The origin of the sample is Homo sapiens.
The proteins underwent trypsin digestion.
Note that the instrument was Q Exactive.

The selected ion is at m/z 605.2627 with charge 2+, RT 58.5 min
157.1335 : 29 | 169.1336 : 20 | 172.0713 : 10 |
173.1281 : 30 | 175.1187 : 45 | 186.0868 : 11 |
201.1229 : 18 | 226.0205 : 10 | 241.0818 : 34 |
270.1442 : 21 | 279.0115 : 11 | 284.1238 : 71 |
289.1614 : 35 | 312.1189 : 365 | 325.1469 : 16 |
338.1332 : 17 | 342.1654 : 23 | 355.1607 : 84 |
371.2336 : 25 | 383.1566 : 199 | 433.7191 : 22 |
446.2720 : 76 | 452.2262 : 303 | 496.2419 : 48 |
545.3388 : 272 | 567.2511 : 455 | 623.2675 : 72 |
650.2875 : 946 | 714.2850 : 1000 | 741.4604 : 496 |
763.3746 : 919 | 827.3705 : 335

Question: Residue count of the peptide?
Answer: 10 residues.

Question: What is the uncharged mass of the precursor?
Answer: In daltons, 1208.511, from (m/z − 1.00728) × 2.

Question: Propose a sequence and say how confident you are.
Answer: [Gln->pyro-Glu]-QEAAIM[Oxidation]DYNR, probability 99%

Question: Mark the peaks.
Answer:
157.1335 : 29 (?) | 169.1336 : 20 (?) | 172.0713 : 10 (?) |
173.1281 : 30 (?) | 175.1187 : 45 (y1) | 186.0868 : 11 (?) |
201.1229 : 18 (?) | 226.0205 : 10 (?) | 241.0818 : 34 (b2) |
270.1442 : 21 (?) | 279.0115 : 11 (?) | 284.1238 : 71 (a3) |
289.1614 : 35 (y2) | 312.1189 : 365 (b3) | 325.1469 : 16 (?) |
338.1332 : 17 (?) | 342.1654 : 23 (?) | 355.1607 : 84 (a4) |
371.2336 : 25 (?) | 383.1566 : 199 (b4) | 433.7191 : 22 (?) |
446.2720 : 76 (?) | 452.2262 : 303 (y3) | 496.2419 : 48 (b5) |
545.3388 : 272 (?) | 567.2511 : 455 (y4) | 623.2675 : 72 (?) |
650.2875 : 946 (y5-64) | 714.2850 : 1000 (y5) | 741.4604 : 496 (?) |
763.3746 : 919 (y6-64) | 827.3705 : 335 (y6)

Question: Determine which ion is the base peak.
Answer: The peak at m/z 714.2850 comes from y5, that is, the last 5 residues (MDYNR), charge 1+.

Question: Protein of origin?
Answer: Laminin subunit gamma-1 (LAMC1, P11047), residues 1568 to 1577.